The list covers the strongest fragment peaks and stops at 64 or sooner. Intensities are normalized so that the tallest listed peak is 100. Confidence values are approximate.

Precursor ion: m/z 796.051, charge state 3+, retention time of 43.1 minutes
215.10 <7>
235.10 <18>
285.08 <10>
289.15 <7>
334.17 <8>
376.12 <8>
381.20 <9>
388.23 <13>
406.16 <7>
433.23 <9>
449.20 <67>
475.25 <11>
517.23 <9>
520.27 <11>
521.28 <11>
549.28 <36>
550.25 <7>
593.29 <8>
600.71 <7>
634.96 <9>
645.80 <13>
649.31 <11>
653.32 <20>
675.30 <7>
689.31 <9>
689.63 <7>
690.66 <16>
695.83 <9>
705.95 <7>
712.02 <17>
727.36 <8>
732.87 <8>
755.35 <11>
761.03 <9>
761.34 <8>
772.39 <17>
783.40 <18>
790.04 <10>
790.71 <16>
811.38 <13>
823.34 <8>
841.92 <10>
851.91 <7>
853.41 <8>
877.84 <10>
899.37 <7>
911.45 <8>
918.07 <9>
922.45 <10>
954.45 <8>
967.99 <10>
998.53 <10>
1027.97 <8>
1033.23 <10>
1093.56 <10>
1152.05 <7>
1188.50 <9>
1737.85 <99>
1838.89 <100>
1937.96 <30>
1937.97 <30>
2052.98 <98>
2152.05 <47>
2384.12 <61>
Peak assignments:
653.32	y7
433.23	y9^2 +VI
1093.56	y11 +PM
732.87	y14^2 +ENK
783.40	y15^2 +T
1737.85	y17 +GD
1838.89	y18 +T
1937.97	y19 +V
2052.98	y20 +D
2152.05	y21 +V
235.10	b2 +AY
334.17	b3 +V
449.20	b4 +D
649.31	b6 +VT
695.83	b13^2
761.34	b14^2 +M
911.45	y18-NH3^2
790.04	precursor-H2O^3
Match: AYVDVTGDTENKPMVIGGGTYAK, 99%
Elemental formula: C104H164N26O36S
Calculated mass: 2385.1522 Da
Intensity explained: 51%
Backbone bonds with an ion: 11 of 22
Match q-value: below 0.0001
Measured neutral mass: 2385.131 Da
Residues whose order the peaks leave open: A1-Y2, G7-D8, E10-K12, V15-I16, G17-K23

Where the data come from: Enzymatic digestion was performed using trypsin.